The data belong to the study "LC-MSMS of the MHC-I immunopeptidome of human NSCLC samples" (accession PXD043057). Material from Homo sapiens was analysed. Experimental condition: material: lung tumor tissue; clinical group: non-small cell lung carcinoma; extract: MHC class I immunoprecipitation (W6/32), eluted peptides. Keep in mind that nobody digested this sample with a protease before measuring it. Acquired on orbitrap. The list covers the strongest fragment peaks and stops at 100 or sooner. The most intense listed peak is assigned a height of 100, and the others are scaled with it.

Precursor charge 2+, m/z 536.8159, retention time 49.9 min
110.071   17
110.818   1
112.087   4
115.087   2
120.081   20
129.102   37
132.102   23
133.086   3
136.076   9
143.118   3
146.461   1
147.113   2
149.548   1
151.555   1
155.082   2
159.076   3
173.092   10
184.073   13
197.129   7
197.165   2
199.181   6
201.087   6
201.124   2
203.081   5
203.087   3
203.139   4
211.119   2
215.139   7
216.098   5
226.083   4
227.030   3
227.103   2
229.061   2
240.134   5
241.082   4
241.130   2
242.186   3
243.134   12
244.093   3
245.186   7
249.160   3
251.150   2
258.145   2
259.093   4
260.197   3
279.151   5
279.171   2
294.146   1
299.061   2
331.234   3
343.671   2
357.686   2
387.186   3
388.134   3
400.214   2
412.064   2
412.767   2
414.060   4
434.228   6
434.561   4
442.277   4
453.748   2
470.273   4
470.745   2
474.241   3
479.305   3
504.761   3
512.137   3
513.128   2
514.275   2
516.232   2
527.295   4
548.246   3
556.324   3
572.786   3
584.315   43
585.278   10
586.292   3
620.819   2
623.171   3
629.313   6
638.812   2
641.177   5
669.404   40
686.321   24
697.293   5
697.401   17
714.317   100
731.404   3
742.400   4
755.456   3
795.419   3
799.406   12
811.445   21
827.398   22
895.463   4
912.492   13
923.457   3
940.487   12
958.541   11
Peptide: KEEEILKAL (fairly high)
Molecular formula: C48H85N11O16 | Precursor error: -0.3 ppm | Bond coverage: 7 of 8 | Observed mass: 1071.617 Da | Residues the ladder does not order: K1-E2
Ions assigned: y(1) (132.10), y(2) (203.14), b(2)-H2O (240.13), b(2) (258.15), y(3) (331.23), b(3) (387.19), b(4) (516.23), b(5) (629.31), b(6) (742.40)